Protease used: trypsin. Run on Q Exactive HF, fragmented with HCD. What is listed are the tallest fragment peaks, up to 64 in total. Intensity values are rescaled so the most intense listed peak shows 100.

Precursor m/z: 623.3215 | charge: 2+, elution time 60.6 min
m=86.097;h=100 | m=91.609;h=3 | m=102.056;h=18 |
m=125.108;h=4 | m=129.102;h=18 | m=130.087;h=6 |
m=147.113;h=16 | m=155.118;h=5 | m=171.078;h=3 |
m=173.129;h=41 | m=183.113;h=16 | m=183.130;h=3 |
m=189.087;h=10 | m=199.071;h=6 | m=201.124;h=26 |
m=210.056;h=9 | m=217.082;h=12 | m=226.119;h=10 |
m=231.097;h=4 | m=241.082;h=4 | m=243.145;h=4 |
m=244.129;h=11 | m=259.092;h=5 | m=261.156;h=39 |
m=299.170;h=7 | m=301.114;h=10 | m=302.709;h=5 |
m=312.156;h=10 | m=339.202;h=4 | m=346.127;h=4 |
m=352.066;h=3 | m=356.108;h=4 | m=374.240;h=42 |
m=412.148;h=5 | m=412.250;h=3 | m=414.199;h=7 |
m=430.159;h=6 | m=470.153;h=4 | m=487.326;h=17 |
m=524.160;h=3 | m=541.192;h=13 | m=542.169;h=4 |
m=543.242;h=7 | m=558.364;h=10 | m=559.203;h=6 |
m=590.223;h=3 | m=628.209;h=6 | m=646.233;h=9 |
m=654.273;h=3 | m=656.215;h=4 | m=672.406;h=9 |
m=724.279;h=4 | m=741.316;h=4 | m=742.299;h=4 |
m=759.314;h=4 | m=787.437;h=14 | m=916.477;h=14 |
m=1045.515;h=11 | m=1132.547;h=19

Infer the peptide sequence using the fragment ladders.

The precursor ion at m/z 623.3215 carries charge 2+, so its neutral mass is 1244.628 Da.

Start at 19.018 (water plus a proton) and follow the y series from the C-terminus:
y1 147.113: +128.095 = K
y2 261.156: +114.043 = N
y3 374.240: +113.084 = L/I
y4 487.326: +113.086 = L/I
y5 558.364: +71.038 = A
y6 672.406: +114.042 = N
y7 787.437: +115.031 = D
y8 916.477: +129.040 = E
y9 1045.515: +129.038 = E
y10 1132.547: +87.032 = S
Remainder from the last y ion to MH+: 113.09 = L/I

b ions, from the N-terminus, starting at a proton (1.007):
b2 201.124: +200.117 = a gap that may be L/I + S, or T + V (this step gives no order)
b 759.314: +558.190 = residues not identified by this step

The match is the peptide LSEEDNAILNK. Its calculated mass is 1244.625 Da. The mass differences alone cannot distinguish L from I.

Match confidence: 99%
Fragment annotation: 86.097 (L/I immonium), 374.240 (y3), 173.129 (a2), 261.156 (y2), 201.124 (b2), 1132.547 (y10), 102.056 (E immonium), 129.102 (y1-H2O), 487.326 (y4), 147.113 (y1), 183.113 (b2-H2O), 787.437 (y7), 916.477 (y8), 217.082 (int. SE), 1045.515 (y9), 244.129 (y2-NH3), 312.156 (b3-H2O), 189.087 (int. SE-CO), 558.364 (y5), 301.114 (int. DNA), 672.406 (y6), 299.170 (int. NAI), 414.199 (int. DNAI), 199.071 (int. SE-H2O), 430.159 (int. EDNA), 130.087 (y1-NH3), 259.092 (int. EE), 346.127 (int. SEE), 231.097 (int. EE-CO), 759.314 (b7), 243.145 (y2-H2O), 741.316 (b7-H2O), 742.299 (b7-NH3), 241.082 (int. EE-H2O)